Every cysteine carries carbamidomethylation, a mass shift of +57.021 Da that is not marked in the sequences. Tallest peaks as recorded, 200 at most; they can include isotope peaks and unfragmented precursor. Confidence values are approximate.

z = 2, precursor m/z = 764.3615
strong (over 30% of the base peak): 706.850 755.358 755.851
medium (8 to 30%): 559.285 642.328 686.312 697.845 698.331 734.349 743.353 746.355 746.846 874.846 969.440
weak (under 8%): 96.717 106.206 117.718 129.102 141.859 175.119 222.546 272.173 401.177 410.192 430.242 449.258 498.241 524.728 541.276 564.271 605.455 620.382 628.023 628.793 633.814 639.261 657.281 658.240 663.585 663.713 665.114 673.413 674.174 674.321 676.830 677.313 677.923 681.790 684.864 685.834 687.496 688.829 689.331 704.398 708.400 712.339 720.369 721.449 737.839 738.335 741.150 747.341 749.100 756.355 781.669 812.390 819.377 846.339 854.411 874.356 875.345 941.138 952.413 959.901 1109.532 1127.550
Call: DERPAERDESAPR - confident, 99%
Modifications: none | Formula: C60H98N22O25 | Error: +0.7 ppm | Share of listed intensity explained: 47% | Protein: TRAFD1/XAF1 zinc finger domain-containing protein (KIW84_050587, A0A9D5ACM7) | Taxon: Pisum sativum | Observed mass: 1526.708 Da | Order taken from the database: P4-R7, S10-A11
Peak identities: 755.358 is p-H2O^2, 706.850 is y_12^2, 559.285 is y_5, 697.845 is y_12-H2O^2, 698.331 is y_12-NH3^2, 642.328 is y_11^2, 969.440 is b_8, 1127.550 is y_10, 401.177 is b_3, 430.242 is y_4, 677.313 is b_12^2, 854.411 is b_7, 952.413 is b_8-NH3, 175.119 is y_1, 564.271 is y_10^2, 541.276 is y_5-H2O, 633.814 is y_11-NH3^2, 272.173 is y_2, 1109.532 is y_10-H2O, 657.281 is y_6-NH3

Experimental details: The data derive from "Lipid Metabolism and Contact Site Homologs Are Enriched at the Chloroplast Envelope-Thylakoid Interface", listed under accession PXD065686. The specimen is from Lathyrus oleraceus. The sample: material: chloroplast membrane fraction; extract: sucrose gradient membrane fraction, in-gel tryptic digest. The protease here was trypsin. Instrument | Orbitrap Eclipse.